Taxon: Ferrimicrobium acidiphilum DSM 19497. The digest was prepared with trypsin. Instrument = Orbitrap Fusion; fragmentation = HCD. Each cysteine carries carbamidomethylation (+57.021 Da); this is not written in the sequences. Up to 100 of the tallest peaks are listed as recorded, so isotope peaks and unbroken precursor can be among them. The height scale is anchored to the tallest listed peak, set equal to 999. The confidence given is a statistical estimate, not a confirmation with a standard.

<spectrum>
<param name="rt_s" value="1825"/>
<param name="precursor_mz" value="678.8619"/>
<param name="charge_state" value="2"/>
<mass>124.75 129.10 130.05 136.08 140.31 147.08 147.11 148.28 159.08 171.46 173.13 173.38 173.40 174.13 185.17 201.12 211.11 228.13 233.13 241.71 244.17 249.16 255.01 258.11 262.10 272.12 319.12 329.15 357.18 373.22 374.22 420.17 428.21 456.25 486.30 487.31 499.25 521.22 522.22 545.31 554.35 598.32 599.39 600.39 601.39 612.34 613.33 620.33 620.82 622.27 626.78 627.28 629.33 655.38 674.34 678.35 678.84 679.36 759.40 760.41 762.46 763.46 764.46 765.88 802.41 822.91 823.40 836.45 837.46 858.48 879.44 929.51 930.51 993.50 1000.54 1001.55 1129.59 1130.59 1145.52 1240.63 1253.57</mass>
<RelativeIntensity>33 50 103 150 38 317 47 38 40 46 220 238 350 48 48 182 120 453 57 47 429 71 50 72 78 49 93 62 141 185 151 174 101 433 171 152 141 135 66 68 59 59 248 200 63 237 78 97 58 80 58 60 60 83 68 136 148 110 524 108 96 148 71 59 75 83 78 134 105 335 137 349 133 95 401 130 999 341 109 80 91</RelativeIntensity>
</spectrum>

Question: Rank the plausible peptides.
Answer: VQEAAVFGVPDPK - 0.99

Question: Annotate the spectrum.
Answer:
- 129.10: y1-H2O
- 147.11: y1
- 211.11: b2-NH3
- 228.13: b2
- 244.17: y2
- 258.11: internal QE
- 272.12: internal EAA
- 357.18: b3
- 428.21: b4
- 456.25: y4
- 499.25: b5
- 598.32: b6
- 612.34: y6
- 620.33: y12-H2O(2+)
- 629.33: y12(2+)
- 759.40: y7
- 760.41: y7+i
- 802.41: b8
- 858.48: y8
- 929.51: y9
- 930.51: y9+i
- 1000.54: y10
- 1001.55: y10+i
- 1129.59: y11
- 1130.59: y11+i
- 1240.63: y12-NH3
Apparently also in the isolation window: VSVVHDDGTEETYLLPTR, 3+, precursor 677.67. Ions: y3 373.22, y4 486.30, y5 599.39, y6 762.46